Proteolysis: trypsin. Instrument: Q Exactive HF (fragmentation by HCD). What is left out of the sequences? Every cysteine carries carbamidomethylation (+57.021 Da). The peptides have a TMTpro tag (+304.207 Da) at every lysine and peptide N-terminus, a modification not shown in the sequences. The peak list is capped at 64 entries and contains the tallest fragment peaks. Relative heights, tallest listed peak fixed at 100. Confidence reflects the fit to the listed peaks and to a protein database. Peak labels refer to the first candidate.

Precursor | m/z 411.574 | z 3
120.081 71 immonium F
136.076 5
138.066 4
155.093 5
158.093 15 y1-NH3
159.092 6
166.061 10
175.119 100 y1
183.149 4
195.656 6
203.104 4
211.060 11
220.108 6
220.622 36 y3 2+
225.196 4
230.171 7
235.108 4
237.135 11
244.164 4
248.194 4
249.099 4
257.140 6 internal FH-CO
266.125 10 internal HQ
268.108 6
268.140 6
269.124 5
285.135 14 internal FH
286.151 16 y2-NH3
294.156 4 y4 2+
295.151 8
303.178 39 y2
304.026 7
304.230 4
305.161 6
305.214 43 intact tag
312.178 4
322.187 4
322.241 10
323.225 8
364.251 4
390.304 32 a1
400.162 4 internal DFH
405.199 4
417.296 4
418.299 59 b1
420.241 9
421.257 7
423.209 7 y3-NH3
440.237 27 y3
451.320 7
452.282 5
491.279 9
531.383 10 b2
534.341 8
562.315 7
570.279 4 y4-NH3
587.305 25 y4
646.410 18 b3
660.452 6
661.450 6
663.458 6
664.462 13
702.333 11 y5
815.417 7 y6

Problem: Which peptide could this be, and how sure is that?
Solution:
* ILDFHQR	very high, 99%

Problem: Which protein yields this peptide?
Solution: FERM, ARHGEF and pleckstrin domain-containing protein 2 (Farp2, D3ZFK8), residues 200 to 206.